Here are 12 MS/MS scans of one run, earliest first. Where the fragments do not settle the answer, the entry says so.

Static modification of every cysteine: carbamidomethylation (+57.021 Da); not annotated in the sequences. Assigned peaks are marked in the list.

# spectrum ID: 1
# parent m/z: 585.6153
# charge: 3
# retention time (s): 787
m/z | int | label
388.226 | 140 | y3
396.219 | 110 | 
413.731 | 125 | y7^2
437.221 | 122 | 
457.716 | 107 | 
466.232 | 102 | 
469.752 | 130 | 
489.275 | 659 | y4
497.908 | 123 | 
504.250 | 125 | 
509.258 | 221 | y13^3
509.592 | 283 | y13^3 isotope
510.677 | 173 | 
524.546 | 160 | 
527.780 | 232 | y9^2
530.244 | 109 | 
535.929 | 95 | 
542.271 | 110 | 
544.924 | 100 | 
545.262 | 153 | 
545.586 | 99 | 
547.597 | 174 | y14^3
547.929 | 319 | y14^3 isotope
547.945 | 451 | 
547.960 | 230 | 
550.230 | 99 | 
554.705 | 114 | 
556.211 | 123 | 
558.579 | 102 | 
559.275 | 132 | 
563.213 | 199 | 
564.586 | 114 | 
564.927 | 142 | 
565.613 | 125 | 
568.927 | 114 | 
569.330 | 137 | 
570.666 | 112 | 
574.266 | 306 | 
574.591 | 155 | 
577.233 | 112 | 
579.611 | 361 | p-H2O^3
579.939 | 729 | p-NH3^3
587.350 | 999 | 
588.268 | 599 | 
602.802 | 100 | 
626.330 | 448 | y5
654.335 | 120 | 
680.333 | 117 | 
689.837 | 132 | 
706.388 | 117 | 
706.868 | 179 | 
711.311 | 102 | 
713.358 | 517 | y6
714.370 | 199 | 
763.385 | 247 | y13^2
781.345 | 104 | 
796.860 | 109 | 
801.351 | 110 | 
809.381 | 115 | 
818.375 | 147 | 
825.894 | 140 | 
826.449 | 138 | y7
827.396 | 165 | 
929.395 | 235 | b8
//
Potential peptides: {"NDNNKDVELSHTVNR": "99%"}

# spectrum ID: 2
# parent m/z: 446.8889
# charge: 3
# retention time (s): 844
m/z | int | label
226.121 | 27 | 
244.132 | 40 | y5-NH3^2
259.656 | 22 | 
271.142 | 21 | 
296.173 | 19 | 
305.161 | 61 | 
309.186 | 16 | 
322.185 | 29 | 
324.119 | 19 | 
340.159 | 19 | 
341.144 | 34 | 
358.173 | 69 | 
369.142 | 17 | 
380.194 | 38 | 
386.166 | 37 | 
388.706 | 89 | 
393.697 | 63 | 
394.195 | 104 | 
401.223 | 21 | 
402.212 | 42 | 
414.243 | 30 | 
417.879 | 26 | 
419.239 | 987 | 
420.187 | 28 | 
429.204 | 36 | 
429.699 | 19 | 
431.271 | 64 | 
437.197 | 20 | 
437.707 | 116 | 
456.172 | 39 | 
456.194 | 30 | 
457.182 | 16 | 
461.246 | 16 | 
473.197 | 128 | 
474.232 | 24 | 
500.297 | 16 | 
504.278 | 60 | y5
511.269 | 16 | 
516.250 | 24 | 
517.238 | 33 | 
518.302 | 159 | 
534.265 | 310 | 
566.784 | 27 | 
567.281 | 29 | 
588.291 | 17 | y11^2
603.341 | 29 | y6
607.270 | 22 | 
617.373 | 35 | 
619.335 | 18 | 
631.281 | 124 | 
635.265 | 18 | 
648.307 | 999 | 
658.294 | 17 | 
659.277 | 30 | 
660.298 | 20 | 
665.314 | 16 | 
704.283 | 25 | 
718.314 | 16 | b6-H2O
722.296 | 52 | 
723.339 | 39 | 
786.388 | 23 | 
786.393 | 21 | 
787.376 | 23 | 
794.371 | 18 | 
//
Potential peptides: {"YDNTEIVGDKGK": "90%"}
Likely interfering peptide: DKNDPFR/2 at m/z 446.22, with y2 322.185, b3 358.173, y3 419.239, b4 473.197, y4 534.265, y5 648.307

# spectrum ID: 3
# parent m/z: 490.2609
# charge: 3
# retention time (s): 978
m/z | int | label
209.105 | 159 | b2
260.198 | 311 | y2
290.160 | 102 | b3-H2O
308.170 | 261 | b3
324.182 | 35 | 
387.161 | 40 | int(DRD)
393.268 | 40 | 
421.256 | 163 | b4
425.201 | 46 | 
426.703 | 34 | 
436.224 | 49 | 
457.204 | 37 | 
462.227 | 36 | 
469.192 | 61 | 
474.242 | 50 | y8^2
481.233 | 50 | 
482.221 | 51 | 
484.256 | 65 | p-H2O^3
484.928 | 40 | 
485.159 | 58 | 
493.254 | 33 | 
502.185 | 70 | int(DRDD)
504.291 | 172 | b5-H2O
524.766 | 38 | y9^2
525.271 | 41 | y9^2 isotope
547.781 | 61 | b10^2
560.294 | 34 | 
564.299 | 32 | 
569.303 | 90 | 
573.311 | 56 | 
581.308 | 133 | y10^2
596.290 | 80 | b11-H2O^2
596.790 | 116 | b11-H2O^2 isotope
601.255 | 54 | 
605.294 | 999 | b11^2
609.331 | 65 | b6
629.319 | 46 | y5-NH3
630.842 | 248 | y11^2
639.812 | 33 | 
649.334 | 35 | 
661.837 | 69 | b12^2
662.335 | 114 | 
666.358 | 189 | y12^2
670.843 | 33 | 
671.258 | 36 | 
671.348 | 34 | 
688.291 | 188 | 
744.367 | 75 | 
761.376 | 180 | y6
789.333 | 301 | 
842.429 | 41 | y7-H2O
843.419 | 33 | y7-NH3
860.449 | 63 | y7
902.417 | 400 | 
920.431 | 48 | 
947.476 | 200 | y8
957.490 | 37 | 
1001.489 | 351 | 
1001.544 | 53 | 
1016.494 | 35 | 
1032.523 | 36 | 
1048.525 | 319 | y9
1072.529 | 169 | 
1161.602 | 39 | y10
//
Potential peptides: {"HAVITSVDRDDLK": "70%", "HAVITSVDRDDIK": "30%"}

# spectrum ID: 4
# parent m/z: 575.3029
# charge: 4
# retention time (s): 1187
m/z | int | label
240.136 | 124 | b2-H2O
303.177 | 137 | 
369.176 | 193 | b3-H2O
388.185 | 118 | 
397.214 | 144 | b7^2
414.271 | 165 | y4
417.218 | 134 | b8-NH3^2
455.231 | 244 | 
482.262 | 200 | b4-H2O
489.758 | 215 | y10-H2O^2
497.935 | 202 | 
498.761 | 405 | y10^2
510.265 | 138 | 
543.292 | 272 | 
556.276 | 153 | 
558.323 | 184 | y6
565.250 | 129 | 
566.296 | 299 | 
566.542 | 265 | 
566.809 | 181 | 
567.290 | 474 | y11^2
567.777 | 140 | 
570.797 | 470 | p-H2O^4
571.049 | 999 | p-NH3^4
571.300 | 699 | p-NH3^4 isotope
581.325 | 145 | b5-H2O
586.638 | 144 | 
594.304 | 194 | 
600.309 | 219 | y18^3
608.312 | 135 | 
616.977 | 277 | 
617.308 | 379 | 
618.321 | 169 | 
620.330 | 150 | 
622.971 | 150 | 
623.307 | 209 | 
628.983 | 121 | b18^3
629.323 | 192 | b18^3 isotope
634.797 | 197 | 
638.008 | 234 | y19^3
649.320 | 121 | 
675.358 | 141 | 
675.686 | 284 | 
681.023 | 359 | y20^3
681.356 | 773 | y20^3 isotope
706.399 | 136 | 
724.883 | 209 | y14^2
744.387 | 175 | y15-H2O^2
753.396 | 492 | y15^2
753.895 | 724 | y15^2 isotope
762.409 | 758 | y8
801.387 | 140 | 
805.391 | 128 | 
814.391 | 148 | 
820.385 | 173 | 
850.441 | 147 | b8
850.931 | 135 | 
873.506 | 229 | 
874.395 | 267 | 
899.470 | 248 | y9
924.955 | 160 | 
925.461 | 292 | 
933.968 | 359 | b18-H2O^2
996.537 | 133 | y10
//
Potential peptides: {"EKELVGHGTLTHPHGFGSPIGK": "99%"}

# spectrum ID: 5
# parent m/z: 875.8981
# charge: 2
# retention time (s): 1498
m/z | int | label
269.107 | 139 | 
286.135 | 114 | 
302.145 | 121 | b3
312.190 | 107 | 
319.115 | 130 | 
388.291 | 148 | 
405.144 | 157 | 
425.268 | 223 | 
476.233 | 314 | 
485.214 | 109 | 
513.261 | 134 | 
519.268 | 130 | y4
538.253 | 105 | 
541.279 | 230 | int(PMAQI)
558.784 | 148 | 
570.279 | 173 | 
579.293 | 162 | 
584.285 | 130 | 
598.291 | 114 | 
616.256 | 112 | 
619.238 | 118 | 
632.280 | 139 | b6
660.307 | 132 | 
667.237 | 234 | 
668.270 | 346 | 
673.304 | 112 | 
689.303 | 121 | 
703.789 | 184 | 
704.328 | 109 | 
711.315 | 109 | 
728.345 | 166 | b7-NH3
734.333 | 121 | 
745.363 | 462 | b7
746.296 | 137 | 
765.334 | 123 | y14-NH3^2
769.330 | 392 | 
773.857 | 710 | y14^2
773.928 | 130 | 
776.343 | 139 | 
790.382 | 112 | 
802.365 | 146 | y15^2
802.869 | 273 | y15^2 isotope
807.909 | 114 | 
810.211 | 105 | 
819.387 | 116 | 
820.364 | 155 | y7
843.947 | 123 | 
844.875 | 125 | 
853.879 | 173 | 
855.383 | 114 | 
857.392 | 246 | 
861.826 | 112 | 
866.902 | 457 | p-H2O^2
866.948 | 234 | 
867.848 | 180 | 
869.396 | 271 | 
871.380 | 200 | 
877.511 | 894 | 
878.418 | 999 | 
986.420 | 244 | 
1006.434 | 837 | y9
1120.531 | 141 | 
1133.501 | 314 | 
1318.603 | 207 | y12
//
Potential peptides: {"FGPMAQIGEADDEDKK": "99%"}

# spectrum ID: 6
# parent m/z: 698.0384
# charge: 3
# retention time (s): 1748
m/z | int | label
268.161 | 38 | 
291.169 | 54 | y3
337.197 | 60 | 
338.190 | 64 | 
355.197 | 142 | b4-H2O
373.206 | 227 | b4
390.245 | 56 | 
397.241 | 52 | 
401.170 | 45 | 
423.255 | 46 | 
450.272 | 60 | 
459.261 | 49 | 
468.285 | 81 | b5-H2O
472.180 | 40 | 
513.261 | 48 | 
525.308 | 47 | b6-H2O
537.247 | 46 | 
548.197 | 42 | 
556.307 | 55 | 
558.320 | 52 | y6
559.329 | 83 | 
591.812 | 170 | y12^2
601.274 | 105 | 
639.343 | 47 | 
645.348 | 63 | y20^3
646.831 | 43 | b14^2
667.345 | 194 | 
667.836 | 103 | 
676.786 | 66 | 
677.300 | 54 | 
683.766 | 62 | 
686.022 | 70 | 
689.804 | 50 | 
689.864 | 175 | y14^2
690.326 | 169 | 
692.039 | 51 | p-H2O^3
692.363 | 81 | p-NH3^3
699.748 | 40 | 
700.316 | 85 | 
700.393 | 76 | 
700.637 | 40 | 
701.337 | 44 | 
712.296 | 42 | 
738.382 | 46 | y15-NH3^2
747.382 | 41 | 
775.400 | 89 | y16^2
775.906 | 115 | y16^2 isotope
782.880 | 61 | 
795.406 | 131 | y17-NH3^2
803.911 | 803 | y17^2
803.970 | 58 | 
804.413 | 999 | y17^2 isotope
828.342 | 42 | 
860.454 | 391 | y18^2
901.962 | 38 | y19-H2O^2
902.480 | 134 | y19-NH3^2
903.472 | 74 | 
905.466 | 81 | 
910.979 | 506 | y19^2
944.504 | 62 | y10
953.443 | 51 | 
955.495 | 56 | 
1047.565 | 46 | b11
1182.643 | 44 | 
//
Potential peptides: {"ASITLGGNPVHTSGELPAVGSK": "99%"}

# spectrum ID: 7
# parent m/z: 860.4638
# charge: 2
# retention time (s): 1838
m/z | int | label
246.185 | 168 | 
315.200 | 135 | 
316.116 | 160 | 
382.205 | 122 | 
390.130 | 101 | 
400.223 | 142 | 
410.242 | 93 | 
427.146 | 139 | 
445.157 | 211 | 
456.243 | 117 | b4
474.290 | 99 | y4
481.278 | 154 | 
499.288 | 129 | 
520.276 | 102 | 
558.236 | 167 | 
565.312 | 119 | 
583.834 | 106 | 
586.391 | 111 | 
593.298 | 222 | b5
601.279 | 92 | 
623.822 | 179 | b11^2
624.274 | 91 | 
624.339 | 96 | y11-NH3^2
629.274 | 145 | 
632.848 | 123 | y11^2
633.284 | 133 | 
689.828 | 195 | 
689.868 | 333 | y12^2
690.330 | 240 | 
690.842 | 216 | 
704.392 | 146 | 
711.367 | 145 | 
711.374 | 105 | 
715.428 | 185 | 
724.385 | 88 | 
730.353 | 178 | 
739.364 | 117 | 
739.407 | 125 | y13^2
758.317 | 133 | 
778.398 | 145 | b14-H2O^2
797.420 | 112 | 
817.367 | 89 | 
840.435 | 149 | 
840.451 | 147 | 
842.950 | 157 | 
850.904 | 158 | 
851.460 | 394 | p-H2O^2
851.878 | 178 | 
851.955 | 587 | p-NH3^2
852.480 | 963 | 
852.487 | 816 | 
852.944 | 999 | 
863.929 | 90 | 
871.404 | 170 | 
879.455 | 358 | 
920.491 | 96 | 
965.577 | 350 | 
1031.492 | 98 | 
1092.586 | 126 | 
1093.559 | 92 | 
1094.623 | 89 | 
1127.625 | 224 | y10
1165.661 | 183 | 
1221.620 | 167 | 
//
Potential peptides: {"ELVNHPDIQVTLVDK": "90%"}
Likely interfering peptide: AAGVTVQNVTGTFGTAPK/2 at m/z 859.95, with y3 315.200, b6 499.288, b9 840.451, y9 879.455

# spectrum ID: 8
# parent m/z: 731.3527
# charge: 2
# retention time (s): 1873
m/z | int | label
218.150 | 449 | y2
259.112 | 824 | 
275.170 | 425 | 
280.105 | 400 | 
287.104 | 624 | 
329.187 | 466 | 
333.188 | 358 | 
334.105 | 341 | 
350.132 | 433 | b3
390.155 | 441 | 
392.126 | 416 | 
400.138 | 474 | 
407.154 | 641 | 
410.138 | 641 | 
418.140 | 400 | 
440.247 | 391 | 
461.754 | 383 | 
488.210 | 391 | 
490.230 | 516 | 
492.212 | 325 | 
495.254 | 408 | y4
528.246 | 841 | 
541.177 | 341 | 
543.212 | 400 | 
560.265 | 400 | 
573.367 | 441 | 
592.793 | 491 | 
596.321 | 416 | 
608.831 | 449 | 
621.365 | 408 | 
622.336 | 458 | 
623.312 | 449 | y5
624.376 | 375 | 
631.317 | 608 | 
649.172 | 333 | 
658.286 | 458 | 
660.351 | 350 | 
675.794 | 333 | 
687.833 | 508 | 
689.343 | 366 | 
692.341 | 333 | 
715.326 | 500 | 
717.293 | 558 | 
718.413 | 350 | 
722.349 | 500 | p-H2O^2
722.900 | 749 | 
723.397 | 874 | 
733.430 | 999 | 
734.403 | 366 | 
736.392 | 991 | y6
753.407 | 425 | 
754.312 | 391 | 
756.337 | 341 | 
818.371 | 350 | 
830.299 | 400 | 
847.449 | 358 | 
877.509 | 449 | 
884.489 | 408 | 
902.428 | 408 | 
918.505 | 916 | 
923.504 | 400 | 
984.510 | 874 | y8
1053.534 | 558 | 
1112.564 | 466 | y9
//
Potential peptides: {"AYDQTFLQNYAK": "90%"}
Likely interfering peptide: DYMMSDFALNKK/2 at m/z 731.84, with b3 410.138, b4 541.177, y5 573.367, y9 1053.534

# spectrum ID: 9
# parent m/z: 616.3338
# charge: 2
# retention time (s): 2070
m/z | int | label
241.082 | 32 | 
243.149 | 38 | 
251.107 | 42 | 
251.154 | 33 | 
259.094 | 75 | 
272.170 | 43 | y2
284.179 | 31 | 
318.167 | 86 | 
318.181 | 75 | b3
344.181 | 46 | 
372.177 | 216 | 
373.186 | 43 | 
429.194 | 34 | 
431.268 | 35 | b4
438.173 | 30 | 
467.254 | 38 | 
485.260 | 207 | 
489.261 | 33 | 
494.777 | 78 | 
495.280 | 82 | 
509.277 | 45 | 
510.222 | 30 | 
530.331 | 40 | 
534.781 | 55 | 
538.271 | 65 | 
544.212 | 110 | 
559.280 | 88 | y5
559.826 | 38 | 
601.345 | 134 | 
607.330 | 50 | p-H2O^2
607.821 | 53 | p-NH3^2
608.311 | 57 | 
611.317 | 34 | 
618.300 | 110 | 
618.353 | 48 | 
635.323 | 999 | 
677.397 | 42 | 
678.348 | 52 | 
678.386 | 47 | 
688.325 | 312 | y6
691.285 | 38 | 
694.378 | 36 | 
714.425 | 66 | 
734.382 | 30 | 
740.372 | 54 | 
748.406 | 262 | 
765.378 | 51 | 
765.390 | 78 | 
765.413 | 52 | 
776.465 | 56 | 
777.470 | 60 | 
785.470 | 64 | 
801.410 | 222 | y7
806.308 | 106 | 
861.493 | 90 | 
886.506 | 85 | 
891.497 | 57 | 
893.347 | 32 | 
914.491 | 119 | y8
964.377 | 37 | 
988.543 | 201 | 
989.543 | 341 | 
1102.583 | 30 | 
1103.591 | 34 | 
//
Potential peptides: {"FGIIIESAEPR": "99%"}
Likely interfering peptide: KNPDVFELIR/2 at m/z 615.85, with y4 530.331, y5 677.397, y6 776.465, y7 891.497, y8 988.543, y9 1102.583

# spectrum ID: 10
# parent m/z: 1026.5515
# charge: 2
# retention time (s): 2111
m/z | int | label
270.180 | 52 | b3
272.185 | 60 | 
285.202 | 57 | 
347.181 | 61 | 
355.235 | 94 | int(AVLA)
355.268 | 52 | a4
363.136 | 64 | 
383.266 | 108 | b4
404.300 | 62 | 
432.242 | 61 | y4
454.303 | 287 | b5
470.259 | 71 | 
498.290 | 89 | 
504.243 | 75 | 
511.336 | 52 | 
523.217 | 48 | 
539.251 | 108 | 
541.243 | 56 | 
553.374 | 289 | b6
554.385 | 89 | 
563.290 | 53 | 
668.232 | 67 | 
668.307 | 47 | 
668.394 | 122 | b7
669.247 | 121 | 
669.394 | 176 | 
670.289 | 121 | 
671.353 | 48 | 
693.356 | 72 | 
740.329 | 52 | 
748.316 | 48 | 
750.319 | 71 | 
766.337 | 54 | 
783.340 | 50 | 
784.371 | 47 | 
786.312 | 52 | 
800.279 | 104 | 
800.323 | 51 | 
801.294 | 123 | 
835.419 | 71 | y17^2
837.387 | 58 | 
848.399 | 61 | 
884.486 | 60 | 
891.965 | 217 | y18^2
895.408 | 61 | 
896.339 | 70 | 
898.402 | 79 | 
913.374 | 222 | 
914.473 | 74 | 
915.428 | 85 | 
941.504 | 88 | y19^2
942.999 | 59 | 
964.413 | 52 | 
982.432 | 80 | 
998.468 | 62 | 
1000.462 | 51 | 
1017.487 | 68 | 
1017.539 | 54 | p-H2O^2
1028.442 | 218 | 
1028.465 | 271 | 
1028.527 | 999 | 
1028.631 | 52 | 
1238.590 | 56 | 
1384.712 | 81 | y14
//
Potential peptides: {"VAVLAVDPSSSISHGSILGDK": "60%", "VAVLAVDPSSSLSHGSILGDK": "30%"}

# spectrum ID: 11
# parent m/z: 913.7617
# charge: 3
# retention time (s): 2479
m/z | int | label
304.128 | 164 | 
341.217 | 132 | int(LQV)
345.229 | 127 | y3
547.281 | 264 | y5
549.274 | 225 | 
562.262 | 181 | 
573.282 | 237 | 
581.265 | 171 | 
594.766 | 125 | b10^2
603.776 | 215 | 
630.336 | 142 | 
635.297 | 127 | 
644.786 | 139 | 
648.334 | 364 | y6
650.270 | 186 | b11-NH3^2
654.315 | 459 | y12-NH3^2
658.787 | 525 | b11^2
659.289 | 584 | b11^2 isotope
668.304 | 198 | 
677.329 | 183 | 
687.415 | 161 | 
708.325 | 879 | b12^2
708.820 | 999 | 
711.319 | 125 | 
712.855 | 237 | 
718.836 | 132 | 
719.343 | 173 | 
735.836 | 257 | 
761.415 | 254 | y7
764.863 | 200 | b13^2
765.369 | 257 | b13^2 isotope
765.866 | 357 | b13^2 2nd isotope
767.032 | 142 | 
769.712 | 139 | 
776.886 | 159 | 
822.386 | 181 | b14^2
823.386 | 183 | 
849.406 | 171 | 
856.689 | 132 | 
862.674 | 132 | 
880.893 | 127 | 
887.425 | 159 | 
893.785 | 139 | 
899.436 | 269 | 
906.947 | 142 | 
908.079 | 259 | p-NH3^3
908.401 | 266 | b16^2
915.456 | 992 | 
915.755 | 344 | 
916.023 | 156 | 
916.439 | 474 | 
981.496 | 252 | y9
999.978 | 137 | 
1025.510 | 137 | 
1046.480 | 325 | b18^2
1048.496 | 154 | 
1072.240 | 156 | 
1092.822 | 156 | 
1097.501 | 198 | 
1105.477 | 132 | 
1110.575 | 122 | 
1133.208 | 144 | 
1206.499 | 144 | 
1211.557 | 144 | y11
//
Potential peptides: {"AHPDVFNM[+15.9949]M[+15.9949]LQVLDDGYLTDSLGR": "90%"}

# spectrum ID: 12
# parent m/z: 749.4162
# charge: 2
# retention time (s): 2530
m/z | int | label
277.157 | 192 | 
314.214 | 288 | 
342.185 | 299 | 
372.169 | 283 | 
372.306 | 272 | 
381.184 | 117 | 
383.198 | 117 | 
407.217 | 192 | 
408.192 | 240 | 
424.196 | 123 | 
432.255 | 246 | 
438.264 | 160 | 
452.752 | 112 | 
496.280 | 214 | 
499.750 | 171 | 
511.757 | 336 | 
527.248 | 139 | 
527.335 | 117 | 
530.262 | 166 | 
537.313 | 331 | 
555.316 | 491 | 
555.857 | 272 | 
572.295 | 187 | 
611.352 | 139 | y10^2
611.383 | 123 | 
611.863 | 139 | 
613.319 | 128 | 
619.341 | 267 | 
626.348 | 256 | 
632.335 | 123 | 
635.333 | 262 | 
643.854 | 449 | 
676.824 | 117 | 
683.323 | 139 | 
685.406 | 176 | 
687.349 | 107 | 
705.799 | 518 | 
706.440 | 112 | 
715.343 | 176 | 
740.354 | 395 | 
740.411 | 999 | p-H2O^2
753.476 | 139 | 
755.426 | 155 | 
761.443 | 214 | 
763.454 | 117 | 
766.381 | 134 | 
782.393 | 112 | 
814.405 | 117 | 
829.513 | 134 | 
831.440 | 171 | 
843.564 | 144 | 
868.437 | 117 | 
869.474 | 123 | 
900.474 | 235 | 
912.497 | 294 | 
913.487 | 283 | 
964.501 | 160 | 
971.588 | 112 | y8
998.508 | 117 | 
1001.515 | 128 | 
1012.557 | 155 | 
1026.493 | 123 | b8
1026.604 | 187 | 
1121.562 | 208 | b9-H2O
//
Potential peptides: {"EFIHQLEELIVK": "90%"}

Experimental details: The sample under study is from Flavobacterium sp. F52. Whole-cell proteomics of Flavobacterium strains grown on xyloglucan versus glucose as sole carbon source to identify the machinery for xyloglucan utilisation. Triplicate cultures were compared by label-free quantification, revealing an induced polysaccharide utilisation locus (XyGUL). Conditions of this sample: strain: DSM2064 (UW101); material: whole cells; medium: minimal A medium with xyloglucan. The digesting enzyme was trypsin. The instrument in this experiment was Orbitrap Fusion.